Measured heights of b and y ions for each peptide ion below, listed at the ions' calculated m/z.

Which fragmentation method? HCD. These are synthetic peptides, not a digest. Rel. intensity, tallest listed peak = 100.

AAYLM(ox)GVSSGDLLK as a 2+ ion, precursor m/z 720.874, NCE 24
143.081 3 b2
147.113 9 y1
260.197 7 y2
306.145 54 b3
373.281 5 y3
419.229 23 b4
488.308 2 y4
511.763 12 y10^2+
545.329 9 y5
566.264 25 b5
568.305 39 y11^2+
623.286 8 b6
632.361 17 y6
649.837 49 y12^2+
685.355 5 y13^2+
719.393 72 y7
722.354 22 b7
809.386 4 b8
818.462 14 y8
875.483 100 y9
896.418 1 b9
953.440 1 b10
1022.519 79 y10
1068.467 2 b11
1135.603 23 y11
1181.551 3 b12
1294.635 4 b13
1298.666 4 y12

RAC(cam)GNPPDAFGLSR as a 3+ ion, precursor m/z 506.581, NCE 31
175.119 5 y1
194.592 1 b3^2+
262.151 2 y2
280.124 4 b5^2+
290.166 1 y5^2+
328.650 1 b6^2+
375.235 3 y3
388.176 6 b3
431.725 11 y8^2+
432.257 22 y4
445.198 6 b4
480.251 43 y9^2+
559.241 100 b5
579.325 19 y5
650.362 19 y6
765.389 23 y7
862.442 44 y8
868.373 7 b8
939.410 6 b9
959.495 4 y9

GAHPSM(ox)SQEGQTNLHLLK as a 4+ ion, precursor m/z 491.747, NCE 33
129.066 19 b2
147.113 100 y1
187.144 5 y3^2+
255.674 4 y4^2+
260.197 50 y2
266.125 90 b3
299.126 14 b6^2+
312.216 9 y5^2+
342.642 27 b7^2+
363.178 4 b4
373.281 51 y3
419.761 13 y7^2+
450.210 44 b5
510.340 63 y4
512.301 24 y9^2+
576.822 4 y10^2+
597.245 56 b6
623.424 25 y5
636.320 3 y17^3+
684.277 21 b7
737.467 36 y6
812.336 11 b8
838.515 72 y7
966.573 5 y8
1023.595 11 y9

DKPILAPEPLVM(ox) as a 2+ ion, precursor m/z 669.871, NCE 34
166.053 100 y1
244.129 7 b2
265.122 76 y2
341.182 3 b3
368.224 2 b7^2+
378.206 3 y3
432.745 2 b8^2+
454.266 7 b4
475.258 58 y4
481.271 7 b9^2+
537.813 1 b10^2+
567.350 11 b5
604.301 1 y5
638.387 31 b6
701.354 13 y6
735.440 2 b7
772.391 11 y7
864.483 28 b8
885.475 1 y8
961.535 2 b9
1074.619 21 b10
1095.612 1 y10
1173.688 8 b11

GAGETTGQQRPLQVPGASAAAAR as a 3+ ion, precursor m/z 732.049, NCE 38
129.066 16 b2
175.119 23 y1
186.087 21 b3
315.130 6 b4
386.209 14 y9^2+
388.230 5 y4
459.267 5 y5
517.225 3 b6
546.299 9 y6
617.337 9 y7
674.358 29 y8
682.891 7 y14^2+
746.921 5 y15^2+
771.411 100 y9
810.950 4 y16^2+
839.461 36 y17^2+
870.479 10 y10
889.985 31 y18^2+
940.508 31 y19^2+
986.465 5 b10
998.538 4 y11
1033.541 4 y21^2+
1208.675 14 y13

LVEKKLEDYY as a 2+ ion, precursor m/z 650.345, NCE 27
182.081 49 y1
213.160 72 b2
342.202 13 b3
345.145 45 y2
420.763 4 b7^2+
460.171 5 y3
470.297 3 b4
478.277 20 b8^2+
479.748 3 y7^2+
544.269 34 y8^2+
559.808 53 b9^2+
589.214 3 y4
593.803 47 y9^2+
598.392 10 b5
702.298 3 y5
711.476 14 b6
830.393 23 y6
840.519 23 b7
955.546 41 b8
958.488 34 y7
1087.531 100 y8
1118.609 20 b9
1186.599 8 y9

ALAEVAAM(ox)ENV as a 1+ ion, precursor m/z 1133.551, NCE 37
185.128 100 b2
232.129 7 y2
256.166 92 b3
385.208 78 b4
484.277 23 b5
508.207 8 y4
555.314 25 b6
626.351 8 b7

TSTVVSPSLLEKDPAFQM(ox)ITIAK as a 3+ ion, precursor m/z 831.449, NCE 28
147.113 14 y1
189.087 24 b2
218.150 11 y2
290.135 15 b3
331.234 6 y3
389.203 27 b4
432.282 9 y4
484.268 5 y8^2+
488.271 12 b5
568.313 14 y10^2+
689.874 6 y12^2+
754.395 7 y13^2+
872.472 8 b9
959.521 71 y17^2+
1003.037 100 y18^2+
1052.572 80 y19^2+
1102.106 27 y20^2+
1135.618 31 y10
1152.630 22 y21^2+
1250.645 13 y11
1378.740 7 y12

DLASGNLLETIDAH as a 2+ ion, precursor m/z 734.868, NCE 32
156.077 40 y1
227.114 30 y2
229.118 100 b2
300.155 40 b3
342.141 37 y3
387.187 9 b4
444.209 3 b5
455.225 17 y4
556.273 40 y5
558.252 8 b6
620.812 1 y12^2+
671.336 14 b7
685.315 49 y6
784.420 2 b8
798.399 58 y7
911.483 18 y8
913.463 1 b9
1014.510 3 b10
1025.526 9 y9
1082.548 20 y10
1169.580 27 y11
1240.617 10 y12

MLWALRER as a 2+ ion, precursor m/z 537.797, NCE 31
175.119 98 y1
245.132 50 b2
304.162 13 y2
322.696 5 y5^2+
415.735 100 y6^2+
431.211 27 b3
460.263 10 y3
472.277 57 y7^2+
502.248 21 b4
573.347 17 y4
615.332 4 b5
644.384 33 y5
771.433 23 b6
830.463 61 y6
900.476 72 b7
943.547 4 y7

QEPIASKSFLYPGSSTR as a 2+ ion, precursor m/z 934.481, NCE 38
175.119 46 y1
258.108 33 b2
355.161 11 b3
604.305 100 y6
767.368 43 y7
870.452 11 y16^2+
880.452 35 y8
1027.521 52 y9
1114.553 88 y10
1242.648 31 y11
1329.680 43 y12
1400.717 48 y13

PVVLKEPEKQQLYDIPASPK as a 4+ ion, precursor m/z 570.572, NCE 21
147.113 5 y1
197.128 24 b2
244.166 11 y2
250.147 40 y5^2+
296.197 5 b3
331.198 7 y3
333.713 12 b6^2+
445.735 6 y8^2+
446.761 6 b8^2+
463.942 40 b12^3+
499.287 100 y5
538.623 15 y14^3+
556.638 73 b14^3+
594.333 35 b15^3+
612.372 8 y6
638.867 7 b11^2+
662.030 6 y17^3+
695.053 63 y18^3+
727.398 36 y7
728.075 13 y19^3+
807.430 22 y14^2+
834.454 43 b14^2+
890.462 20 y8
890.996 10 b15^2+